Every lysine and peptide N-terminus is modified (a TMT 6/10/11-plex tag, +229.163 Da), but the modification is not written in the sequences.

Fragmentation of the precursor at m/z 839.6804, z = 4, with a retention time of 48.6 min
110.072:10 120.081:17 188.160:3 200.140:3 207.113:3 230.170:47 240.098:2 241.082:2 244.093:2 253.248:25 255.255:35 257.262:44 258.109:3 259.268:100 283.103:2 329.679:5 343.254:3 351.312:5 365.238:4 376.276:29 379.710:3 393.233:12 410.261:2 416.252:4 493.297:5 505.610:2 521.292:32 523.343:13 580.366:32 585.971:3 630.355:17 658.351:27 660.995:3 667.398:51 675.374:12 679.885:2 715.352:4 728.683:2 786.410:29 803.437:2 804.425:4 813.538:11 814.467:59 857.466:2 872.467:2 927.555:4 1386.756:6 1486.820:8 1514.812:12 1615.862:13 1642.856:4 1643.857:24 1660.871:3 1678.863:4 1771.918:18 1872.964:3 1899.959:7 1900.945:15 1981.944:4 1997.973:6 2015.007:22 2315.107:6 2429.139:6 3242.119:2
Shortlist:
1. YQHQQ(deam)GGKQEQENEGNNIFSGFK [0.80]
2. YQHQQGGKQ(deam)EQENEGNNIFSGFK [0.10]
Positional isomers that this scan does not fully resolve.
Observed mass: 3354.692 Da
Explained peaks, taking the likeliest candidate: imm(H) (110.072), imm(F) (120.081), cleaved tag (230.170), internal-EN (244.093), internal-QQ(deam) (258.109), b3^2 (329.679), a1 (365.238), y1 (376.276), b1 (393.233), a2 (493.297), b9^3 (505.610), b2 (521.292), y2 (523.343), y3 (580.366), a3 (630.355), b3 (658.351), y4 (667.398), b14^3 (715.352), b4 (786.410), y5 (814.467), y6 (927.555), b8 (1386.756), a9 (1486.820), b9 (1514.812), a10 (1615.862), b10 (1643.857), b11 (1771.918), a12 (1872.964), b12 (1900.945), b13-NH3 (1997.973), b13 (2015.007), b16 (2315.107), b17 (2429.139)

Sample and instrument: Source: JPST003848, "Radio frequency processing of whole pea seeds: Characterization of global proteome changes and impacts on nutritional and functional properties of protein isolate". The analysed material came from Lathyrus oleraceus subsp. oleraceus. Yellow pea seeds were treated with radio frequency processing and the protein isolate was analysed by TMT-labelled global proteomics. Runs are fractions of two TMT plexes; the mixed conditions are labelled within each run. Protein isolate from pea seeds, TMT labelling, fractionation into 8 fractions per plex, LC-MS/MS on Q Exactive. The sample: material: seed protein isolate. The proteins underwent trypsin digestion. Spectrometer: Q Exactive.